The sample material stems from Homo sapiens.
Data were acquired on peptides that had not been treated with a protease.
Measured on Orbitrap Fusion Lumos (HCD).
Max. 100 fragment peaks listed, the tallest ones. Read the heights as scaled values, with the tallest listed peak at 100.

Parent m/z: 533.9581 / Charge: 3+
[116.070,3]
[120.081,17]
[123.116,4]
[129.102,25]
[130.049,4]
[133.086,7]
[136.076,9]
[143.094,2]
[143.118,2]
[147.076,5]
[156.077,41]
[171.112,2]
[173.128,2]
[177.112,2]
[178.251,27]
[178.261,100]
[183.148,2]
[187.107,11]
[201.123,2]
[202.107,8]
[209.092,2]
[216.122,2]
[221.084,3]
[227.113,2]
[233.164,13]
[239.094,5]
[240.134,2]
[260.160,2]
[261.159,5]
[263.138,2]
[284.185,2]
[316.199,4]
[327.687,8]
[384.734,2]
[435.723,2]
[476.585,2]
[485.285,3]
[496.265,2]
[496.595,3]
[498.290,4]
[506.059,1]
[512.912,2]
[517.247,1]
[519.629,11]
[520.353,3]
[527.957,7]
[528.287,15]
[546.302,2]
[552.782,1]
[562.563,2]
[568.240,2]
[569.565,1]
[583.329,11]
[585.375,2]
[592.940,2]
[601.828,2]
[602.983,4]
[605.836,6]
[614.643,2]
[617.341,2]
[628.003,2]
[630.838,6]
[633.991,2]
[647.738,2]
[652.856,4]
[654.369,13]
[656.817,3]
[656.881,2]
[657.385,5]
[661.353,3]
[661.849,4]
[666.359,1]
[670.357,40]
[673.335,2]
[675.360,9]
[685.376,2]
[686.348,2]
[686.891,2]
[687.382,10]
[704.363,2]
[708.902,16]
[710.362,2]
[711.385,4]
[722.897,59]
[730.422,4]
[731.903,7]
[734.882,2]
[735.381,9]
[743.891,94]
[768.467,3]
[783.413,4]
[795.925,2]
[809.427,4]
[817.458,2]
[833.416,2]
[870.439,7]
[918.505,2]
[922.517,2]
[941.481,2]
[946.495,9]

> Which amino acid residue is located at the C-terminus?
H = histidine.

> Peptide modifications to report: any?
No modification to report.

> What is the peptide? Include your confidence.
1. IFERIASEASRLAH (99%)

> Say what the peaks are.
743.891 y13(2+) | 722.897 b13(2+) | 156.077 y1 | 670.357 y12(2+) | 120.081 Imm-F | 528.287 parent-NH3(3+) | 233.164 a2 | 654.369 y6 | 583.329 y5 | 687.382 b12(2+) | 735.381 y13-NH3(2+) | 946.495 b8 | 327.687 y6(2+) | 870.439 y8 | 527.957 parent-H2O(3+) | 605.836 y11(2+) | 630.838 b11(2+) | 261.159 b2 | 783.413 y7 | 661.849 y12-NH3(2+) | 730.422 b6 | 661.353 y12-H2O(2+) | 496.595 y13(3+) 13C | 227.113 y2 | 941.481 y9 | 734.882 y13-H2O(2+) | 546.302 b4 | 496.265 y13(3+) | 817.458 b7 | 918.505 a8 | 435.723 y8(2+) | 552.782 b10(2+)